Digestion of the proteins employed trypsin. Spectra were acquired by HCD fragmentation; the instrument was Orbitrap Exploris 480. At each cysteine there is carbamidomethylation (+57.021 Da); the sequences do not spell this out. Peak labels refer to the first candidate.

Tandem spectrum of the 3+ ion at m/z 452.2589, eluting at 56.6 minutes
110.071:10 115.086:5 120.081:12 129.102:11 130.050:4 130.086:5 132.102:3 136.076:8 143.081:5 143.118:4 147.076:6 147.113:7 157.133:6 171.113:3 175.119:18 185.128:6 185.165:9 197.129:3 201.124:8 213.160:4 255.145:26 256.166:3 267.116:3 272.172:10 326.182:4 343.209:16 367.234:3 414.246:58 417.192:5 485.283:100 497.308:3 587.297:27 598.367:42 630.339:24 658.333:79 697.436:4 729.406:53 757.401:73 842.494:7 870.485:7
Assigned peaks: 175.119: y1 +R, 272.172: y2 +P, 343.209: y3 +A, 414.246: y4 +A, 485.283: y5 +A, 598.367: y6 +I, 697.436: y7 +V, 417.192: b3 +RME, 587.297: b5 +IG, 658.333: b6 +A, 757.401: b7 +V, 870.485: b8 +I, 255.145: y2-NH3, 326.182: y3-NH3, 630.339: a6, 729.406: a7, 842.494: a8, 115.086: AA-CO internal, 143.081: AA internal, 143.118: IG-CO internal, 157.133: IA-CO internal, 171.113: IG internal, 185.128: IA internal, 185.165: VI-CO internal, 213.160: VI internal, 256.166: IAA internal
Proposed peptides:
- RMEIGAVIAAAPR | 0.99
Modified residues: none | Elemental formula: C58H103N19O16S | Bonds covered: 9 of 12